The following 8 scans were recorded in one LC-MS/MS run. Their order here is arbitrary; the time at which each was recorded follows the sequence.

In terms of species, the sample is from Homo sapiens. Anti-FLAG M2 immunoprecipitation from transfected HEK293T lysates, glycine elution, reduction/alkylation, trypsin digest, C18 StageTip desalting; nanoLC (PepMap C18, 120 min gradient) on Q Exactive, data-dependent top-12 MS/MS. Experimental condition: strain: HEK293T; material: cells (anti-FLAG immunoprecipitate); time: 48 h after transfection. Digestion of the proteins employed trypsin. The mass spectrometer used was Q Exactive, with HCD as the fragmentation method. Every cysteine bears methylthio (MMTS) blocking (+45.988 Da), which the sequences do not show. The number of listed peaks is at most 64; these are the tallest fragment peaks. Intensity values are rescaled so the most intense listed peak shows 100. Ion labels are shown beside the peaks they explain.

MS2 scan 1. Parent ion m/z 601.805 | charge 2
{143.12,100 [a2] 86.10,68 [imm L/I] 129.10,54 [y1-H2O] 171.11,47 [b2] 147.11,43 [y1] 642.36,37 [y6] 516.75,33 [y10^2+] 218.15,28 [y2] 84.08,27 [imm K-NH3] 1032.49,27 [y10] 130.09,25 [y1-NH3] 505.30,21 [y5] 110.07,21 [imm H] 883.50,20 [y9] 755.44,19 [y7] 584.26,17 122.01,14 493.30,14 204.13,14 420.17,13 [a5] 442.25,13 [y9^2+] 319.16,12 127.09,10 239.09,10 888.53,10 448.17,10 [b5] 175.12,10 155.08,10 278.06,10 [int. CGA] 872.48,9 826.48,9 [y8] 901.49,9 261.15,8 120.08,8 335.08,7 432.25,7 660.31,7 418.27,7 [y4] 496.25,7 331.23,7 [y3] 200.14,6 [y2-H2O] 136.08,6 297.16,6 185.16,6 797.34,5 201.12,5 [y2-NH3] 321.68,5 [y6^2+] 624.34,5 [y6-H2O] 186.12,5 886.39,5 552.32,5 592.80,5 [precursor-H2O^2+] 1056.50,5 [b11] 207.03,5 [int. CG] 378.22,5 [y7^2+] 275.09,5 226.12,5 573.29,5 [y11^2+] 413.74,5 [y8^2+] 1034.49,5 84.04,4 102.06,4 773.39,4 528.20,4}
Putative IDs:
#1 GLCGAIHSSIAK [almost certain]
RT (min): 76.6

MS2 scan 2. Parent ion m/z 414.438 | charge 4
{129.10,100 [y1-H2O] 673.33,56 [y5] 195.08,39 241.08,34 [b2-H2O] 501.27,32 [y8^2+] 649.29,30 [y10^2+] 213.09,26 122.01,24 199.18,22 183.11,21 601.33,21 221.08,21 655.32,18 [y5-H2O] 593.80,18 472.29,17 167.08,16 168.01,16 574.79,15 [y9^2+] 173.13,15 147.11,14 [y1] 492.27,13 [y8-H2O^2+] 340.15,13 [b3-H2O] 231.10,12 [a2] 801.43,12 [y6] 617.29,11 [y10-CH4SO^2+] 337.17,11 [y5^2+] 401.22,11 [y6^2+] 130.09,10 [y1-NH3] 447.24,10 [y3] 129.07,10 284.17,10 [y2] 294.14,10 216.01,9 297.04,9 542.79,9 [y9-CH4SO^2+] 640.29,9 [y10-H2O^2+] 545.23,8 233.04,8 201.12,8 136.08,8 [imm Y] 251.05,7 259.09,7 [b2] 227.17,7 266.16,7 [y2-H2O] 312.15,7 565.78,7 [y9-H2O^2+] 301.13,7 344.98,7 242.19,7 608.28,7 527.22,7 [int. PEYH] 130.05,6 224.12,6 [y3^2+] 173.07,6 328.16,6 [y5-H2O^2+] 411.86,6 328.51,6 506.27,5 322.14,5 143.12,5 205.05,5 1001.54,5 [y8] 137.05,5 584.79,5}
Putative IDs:
#1 EEVCM(ox)SLKPEYHK [almost certain]
RT (min): 59.1

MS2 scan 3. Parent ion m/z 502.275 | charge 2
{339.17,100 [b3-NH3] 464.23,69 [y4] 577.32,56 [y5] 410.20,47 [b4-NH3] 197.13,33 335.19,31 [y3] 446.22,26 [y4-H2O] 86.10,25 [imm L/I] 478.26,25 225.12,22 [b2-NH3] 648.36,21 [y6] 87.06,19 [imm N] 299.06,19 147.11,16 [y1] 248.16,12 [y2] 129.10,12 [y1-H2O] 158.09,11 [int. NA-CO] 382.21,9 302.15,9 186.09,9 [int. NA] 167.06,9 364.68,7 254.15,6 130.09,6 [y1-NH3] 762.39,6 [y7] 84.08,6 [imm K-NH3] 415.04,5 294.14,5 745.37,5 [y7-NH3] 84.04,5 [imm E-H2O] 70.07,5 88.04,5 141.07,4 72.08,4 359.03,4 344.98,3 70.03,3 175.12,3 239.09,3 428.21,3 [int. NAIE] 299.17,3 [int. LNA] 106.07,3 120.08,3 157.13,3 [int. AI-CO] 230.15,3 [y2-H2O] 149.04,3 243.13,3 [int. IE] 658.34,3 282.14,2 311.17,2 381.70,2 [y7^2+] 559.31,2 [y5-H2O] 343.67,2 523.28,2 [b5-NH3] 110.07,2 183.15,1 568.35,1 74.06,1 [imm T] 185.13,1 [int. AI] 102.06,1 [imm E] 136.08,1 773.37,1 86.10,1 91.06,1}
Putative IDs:
#1 QLNAIESTK [almost certain]
RT (min): 81.2

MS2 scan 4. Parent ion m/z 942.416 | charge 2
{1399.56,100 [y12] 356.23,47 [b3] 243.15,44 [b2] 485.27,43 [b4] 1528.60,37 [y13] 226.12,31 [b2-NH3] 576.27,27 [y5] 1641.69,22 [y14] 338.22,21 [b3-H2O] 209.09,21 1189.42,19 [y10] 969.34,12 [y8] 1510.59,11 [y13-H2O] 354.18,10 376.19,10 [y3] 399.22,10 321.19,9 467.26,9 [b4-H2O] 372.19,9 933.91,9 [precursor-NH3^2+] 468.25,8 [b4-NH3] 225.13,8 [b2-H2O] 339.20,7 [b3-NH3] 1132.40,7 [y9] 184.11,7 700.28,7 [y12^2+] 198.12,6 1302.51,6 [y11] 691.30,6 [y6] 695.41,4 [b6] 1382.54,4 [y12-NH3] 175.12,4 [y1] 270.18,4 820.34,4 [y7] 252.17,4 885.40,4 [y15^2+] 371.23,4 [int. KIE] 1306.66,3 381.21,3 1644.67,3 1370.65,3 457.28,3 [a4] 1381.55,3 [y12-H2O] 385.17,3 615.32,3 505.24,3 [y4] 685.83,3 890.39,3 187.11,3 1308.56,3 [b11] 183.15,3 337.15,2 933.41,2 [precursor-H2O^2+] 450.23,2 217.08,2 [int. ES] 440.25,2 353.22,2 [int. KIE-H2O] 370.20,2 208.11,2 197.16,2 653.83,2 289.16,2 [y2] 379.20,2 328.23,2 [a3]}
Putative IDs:
#1 NKIEPLGYCEDAESNR [almost certain]
RT (min): 93.3

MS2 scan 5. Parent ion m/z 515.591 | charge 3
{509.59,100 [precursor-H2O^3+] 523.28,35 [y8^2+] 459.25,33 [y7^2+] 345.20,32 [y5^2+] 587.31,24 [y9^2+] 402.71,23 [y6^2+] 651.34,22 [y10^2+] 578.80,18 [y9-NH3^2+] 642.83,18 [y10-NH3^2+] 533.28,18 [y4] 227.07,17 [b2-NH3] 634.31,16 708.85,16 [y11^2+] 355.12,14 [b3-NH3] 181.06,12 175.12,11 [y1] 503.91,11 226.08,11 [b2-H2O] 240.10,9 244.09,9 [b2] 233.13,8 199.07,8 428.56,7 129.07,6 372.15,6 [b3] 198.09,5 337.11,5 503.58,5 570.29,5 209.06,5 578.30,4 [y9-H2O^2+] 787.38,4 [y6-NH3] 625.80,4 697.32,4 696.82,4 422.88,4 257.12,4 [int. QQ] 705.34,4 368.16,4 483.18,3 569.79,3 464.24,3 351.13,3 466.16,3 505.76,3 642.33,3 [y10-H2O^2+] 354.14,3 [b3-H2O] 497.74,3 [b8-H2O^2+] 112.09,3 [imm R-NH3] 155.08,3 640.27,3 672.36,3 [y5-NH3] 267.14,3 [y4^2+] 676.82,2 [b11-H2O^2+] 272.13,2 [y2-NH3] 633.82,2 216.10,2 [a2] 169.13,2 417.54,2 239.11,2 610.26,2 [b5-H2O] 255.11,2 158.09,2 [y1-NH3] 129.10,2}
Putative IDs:
#1 QDQQQLDRPFNR [almost certain]
RT (min): 47.3

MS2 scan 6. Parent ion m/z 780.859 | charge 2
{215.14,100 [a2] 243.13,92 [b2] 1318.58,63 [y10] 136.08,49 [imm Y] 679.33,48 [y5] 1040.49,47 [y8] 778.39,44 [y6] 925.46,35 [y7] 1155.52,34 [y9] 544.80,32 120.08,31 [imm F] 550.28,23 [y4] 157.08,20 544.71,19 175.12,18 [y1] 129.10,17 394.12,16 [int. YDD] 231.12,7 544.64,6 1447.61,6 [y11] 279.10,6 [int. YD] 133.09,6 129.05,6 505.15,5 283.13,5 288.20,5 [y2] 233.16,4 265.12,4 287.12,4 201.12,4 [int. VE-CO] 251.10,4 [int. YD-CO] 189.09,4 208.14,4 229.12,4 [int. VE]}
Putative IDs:
#1 IEYDDFVECLLR [almost certain]
RT (min): 179.7

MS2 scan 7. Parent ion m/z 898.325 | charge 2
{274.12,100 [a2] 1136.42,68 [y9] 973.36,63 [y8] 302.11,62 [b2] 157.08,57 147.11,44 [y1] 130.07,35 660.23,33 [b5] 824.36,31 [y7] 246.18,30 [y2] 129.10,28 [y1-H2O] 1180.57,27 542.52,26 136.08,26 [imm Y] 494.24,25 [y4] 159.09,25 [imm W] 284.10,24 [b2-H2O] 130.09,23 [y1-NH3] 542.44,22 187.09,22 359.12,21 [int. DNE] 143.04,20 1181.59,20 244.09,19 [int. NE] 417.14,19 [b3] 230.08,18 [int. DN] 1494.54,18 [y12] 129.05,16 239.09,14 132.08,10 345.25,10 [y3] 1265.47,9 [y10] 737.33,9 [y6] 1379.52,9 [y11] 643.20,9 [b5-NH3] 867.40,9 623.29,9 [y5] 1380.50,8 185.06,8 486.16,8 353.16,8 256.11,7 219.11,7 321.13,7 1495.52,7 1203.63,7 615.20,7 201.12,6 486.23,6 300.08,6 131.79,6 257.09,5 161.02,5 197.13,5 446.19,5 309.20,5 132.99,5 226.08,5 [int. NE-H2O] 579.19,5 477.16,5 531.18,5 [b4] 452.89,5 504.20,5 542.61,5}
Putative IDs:
#1 DWDNEYCSNECVVK [almost certain]
RT (min): 135.1

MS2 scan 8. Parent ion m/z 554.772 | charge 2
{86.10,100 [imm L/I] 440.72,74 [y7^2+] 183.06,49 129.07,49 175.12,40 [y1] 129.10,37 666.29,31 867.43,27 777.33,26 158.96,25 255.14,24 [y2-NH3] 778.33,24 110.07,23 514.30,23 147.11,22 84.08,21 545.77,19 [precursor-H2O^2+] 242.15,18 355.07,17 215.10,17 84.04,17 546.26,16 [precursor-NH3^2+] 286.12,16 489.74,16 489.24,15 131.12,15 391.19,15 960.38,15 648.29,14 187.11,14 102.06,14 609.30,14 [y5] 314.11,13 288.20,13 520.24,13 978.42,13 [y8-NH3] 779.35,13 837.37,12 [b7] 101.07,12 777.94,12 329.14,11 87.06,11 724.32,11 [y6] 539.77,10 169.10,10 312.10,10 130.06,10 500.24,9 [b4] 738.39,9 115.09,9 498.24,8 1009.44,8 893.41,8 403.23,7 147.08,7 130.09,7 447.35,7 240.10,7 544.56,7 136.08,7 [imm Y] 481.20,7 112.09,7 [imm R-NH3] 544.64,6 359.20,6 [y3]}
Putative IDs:
#1 IDRDSYSPR [almost certain]
RT (min): 26.8